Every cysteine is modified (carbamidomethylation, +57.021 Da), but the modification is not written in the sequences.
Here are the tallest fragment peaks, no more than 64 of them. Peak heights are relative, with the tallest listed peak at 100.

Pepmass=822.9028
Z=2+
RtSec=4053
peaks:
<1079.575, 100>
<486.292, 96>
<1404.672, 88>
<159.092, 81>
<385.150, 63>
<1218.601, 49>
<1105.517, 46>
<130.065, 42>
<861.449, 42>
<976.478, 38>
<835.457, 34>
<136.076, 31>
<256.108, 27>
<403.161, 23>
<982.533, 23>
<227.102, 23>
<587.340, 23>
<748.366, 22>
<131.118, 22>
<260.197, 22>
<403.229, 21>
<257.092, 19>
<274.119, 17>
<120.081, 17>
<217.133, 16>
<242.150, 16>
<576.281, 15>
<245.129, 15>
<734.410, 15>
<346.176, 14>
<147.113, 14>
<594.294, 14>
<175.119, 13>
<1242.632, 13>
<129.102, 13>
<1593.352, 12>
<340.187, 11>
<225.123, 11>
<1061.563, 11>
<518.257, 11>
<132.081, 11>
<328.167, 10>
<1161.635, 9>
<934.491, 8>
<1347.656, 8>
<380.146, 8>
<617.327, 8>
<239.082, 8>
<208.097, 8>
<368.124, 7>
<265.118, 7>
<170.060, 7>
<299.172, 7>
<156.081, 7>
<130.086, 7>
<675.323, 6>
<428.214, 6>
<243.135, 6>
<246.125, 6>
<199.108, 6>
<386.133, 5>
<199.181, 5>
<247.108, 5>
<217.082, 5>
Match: WSEYPFTFTPEIK
Estimated probability: 99%
PTMs: none
Molecular formula: C81H109N15O22
Monoisotopic mass: 1643.7872 Da
Share of listed intensity explained: 57%
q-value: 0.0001
Protein: Secreted protein (A0A5K4F7S3)
Position in protein: 56-68
Taxon: Schistosoma mansoni
Measured neutral mass: 1643.791 Da
Order not fixed by the main ion series: W1-S2, P10-E11
Fragment matches: y1 (147.113), y2 (260.197), y4 (486.292), y5 (587.340), y6 (734.410), y7 (835.457), y8 (982.533), y9 (1079.575), y10 (1242.632), b2 (274.119), b3 (403.161), y1-H2O (129.102), y1-NH3 (130.086), y9-H2O (1061.563), b2-H2O (256.108), b3-H2O (385.150), a2 (246.125), internal TP (199.108), internal SE (217.082), internal PF-CO (217.133), internal EI-H2O (225.123), internal PE (227.102), internal EI (243.135), internal PF (245.129), internal PFT-H2O (328.167), internal PEI (340.187), internal PFT (346.176), internal SEY (380.146), internal PFTFT (594.294), Imm-F (120.081), Imm-Y (136.076), Imm-W (159.092)
Likely interfering peptide: LQGELEDLMVDVER/2 at m/z 823.41, with y1 (175.119), b2 (242.150), b3 (299.172), y3 (403.229), b4 (428.214), y4 (518.257), y5 (617.327), y6 (748.366), y7 (861.449), y8 (976.478), y9 (1105.517), y10 (1218.601), y12 (1404.672)

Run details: Origin (species): Schistosoma mansoni. Recorded for this sample: material: esophageal fragment; time: adult, 45 days after mouse infection. The protease here was trypsin.